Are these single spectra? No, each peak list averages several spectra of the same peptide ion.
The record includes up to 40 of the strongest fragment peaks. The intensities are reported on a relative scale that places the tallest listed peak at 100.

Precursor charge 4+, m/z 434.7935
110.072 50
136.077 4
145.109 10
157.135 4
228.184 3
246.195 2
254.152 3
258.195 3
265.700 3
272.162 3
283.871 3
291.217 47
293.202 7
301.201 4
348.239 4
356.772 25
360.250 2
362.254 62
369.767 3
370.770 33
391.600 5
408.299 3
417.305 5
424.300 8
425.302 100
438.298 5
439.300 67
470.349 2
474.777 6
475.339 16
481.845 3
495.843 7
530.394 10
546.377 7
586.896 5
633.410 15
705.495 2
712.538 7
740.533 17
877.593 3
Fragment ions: y1 +K[+144.1021] at 291.22; y2 +A at 362.25; y3 +L at 475.34; y4 +A at 546.38; y5 +S at 633.41; b1 +[+144.1021]-L at 258.20; b2 +K[+144.1021] at 530.39; b2++ at 265.70; b4 +PI at 740.53; b4++ at 370.77; b5 +H at 877.59; b5++ at 439.30; b5+++ at 293.20; b6++ +I at 495.84; b8-H2O++ at 586.90; a4 at 712.54; LSA-H2O internal at 254.15; LSA internal at 272.16; imm. H at 110.07; cleaved tag at 145.11
Proposed peptides:
- [+144.1021]-LK[+144.1021]PIHILSALAK[+144.1021]: 99%
PTMs: an iTRAQ 4-plex tag on the N-terminus, an iTRAQ 4-plex tag on K2 and an iTRAQ 4-plex tag on K12
Matched intensity: 66%
Bonds covered: 10 of 11

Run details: Species sampled: Plasmodium falciparum. Tandem mass spectra were obtained by HCD.